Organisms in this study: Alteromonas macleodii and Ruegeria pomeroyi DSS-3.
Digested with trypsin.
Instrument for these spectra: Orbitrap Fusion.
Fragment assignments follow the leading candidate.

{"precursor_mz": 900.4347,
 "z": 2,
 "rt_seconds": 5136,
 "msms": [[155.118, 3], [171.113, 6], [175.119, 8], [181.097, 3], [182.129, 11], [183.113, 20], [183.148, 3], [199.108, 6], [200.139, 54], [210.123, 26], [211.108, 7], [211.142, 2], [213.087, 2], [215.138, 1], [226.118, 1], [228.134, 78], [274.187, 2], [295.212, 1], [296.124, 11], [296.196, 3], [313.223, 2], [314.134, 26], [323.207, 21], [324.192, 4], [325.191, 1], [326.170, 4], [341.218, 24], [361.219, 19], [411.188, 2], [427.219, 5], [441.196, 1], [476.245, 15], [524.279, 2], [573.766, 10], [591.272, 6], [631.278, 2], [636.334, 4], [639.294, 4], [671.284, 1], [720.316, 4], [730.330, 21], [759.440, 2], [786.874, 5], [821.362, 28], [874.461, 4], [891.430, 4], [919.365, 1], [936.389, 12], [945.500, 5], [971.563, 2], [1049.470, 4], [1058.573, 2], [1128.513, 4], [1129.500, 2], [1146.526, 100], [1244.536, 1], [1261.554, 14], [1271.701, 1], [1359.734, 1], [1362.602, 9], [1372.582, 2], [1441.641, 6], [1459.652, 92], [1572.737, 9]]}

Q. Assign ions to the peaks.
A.
* 171.113 = int. PT-28
* 175.119 = y1
* 181.097 = int. PT-18
* 183.148 = int. IP-28
* 199.108 = int. PT
* 200.139 = a2
* 210.123 = b2-18
* 211.108 = b2-17
* 211.142 = int. IP
* 213.087 = int. DP
* 228.134 = b2
* 274.187 = y2
* 296.124 = int. PTD-18
* 313.223 = a3
* 314.134 = int. PTD
* 323.207 = b3-18
* 324.192 = b3-17
* 326.170 = int. DPL
* 341.218 = b3
* 361.219 = y3
* 411.188 = int. PTDP
* 427.219 = int. IPTD
* 441.196 = int. DPLD
* 476.245 = y4
* 573.766 = y10(2+)
* 591.272 = y5
* 631.278 = y11(2+)
* 636.334 = b6-18
* 639.294 = int. PTDPLD
* 671.284 = int. PLDTED
* 720.316 = y6
* 730.330 = y13(2+)
* 786.874 = y14(2+)
* 821.362 = y7
* 891.430 = precursor-18(2+)
* 919.365 = y8-17
* 936.389 = y8
* 1049.470 = y9
* 1128.513 = y10-18
* 1129.500 = y10-17
* 1146.526 = y10
* 1244.536 = y11-17
* 1261.554 = y11
* 1362.602 = y12
* 1441.641 = y13-18
* 1459.652 = y13
* 1572.737 = y14

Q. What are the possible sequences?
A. QVIPTDPLDTEDDSVR
How sure: almost certain, 99%